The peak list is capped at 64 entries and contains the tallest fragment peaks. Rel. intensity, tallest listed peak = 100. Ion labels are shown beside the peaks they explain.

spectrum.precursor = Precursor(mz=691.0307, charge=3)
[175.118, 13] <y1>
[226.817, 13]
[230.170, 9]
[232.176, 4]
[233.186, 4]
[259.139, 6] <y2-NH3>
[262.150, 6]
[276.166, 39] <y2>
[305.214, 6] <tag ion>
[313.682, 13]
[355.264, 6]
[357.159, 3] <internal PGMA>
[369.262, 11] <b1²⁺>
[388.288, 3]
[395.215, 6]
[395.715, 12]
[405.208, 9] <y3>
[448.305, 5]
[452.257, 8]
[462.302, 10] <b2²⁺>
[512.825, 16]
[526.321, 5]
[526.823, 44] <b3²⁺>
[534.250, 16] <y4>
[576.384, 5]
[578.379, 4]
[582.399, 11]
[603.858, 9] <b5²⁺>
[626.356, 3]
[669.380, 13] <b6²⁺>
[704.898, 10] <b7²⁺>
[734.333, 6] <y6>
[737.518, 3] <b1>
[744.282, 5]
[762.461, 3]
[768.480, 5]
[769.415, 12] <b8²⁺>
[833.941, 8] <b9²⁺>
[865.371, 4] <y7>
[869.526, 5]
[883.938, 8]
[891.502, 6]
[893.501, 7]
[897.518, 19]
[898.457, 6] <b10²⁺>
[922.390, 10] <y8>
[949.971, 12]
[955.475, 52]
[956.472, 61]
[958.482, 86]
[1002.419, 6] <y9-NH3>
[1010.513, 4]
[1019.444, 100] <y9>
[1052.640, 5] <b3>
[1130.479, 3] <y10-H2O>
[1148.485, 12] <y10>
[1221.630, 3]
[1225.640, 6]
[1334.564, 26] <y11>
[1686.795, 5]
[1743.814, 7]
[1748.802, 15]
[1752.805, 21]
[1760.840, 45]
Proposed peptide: [TMTpro]-K[TMTpro]WEPGMAEEETR
Assignment confidence: high, 99%
Elemental formula: C78[13C]14H145N19[15N]4O28S
Error: +0.1 ppm
Bond coverage: 11 of 11
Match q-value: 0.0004
Measured neutral mass: 2070.070 Da
Order not shown by the fragments: none

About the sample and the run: The protease used was trypsin. Measurements were performed with Orbitrap Fusion Lumos as the instrument.